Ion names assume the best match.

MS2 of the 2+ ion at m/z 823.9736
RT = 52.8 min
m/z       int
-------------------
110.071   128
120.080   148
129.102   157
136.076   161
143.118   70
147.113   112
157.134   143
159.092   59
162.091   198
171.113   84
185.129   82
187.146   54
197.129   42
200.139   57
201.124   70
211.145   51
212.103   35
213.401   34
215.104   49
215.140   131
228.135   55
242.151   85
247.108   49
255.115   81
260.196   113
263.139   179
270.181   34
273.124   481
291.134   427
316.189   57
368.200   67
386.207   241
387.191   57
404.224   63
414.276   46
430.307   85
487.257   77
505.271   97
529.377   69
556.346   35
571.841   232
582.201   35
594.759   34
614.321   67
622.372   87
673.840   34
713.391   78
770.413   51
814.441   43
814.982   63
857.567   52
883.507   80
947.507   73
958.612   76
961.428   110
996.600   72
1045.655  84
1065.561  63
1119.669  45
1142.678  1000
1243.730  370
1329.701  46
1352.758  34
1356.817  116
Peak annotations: 147.11 is y1, 260.20 is y2, 430.31 is y4, 529.38 is y5, 1142.68 is y11, 571.84 is y11^2, 1243.73 is y12, 622.37 is y12^2, 1356.82 is y13, 291.13 is b2, 404.22 is b3, 505.27 is b4, 129.10 is y1-H2O, 273.12 is b2-H2O, 386.21 is b3-H2O, 487.26 is b4-H2O, 162.09 is a1, 263.14 is a2, 814.98 is parent-H2O^2, 143.12 is int(GI-CO), 171.11 is int(GI), 187.15 is int(TI-CO), 197.13 is int(TI-H2O), 200.14 is int(QV-CO), 215.14 is int(TI), 228.14 is int(QV), 270.18 is int(VGI), 316.19 is int(TIT), 387.19 is int(TPST), 614.32 is int(PSTTQV), 120.08 is imm. F
Possible identities:
- [+42.0106]-FTITPSTTQVVGILK (prob. 99%)
Modified residues: acetylation on the N-terminus | Calculated mass: 1645.9291 Da | Backbone bonds with an ion: 7 of 14 | Measured neutral mass: 1645.933 Da

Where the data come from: Organism: Homo sapiens. The protease here was trypsin. The fragments were produced by HCD.